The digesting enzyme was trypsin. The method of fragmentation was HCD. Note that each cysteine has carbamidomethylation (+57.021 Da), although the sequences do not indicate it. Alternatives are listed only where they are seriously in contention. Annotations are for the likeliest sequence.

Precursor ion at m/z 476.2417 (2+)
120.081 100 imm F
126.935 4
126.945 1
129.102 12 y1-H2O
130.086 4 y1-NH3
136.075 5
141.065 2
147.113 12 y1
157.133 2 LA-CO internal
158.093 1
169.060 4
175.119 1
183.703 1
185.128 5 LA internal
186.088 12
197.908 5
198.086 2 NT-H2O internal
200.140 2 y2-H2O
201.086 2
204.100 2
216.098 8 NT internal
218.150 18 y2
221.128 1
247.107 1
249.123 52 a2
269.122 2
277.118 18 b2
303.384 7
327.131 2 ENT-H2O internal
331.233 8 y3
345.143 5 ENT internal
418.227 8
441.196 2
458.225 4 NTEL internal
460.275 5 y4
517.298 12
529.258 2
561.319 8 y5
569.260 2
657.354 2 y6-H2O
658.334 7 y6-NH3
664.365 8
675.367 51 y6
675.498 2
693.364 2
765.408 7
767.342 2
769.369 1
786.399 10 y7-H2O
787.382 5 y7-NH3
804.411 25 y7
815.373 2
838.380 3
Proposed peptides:
1. FENTELAK: 0.99
Modifications: none | Monoisotopic mass: 950.4709 Da | Mass error: -2.2 ppm | Share of listed intensity explained: 78% | Cleavages seen: 7 of 7 | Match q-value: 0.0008 | Precursor neutral mass: 950.469 Da | Stretches of unproven order: none
Looks chimeric with: ANTFVAEAK [z=2] - 186.088 b2; 418.227 y4; 517.298 y5; 664.365 y6; 765.408 y7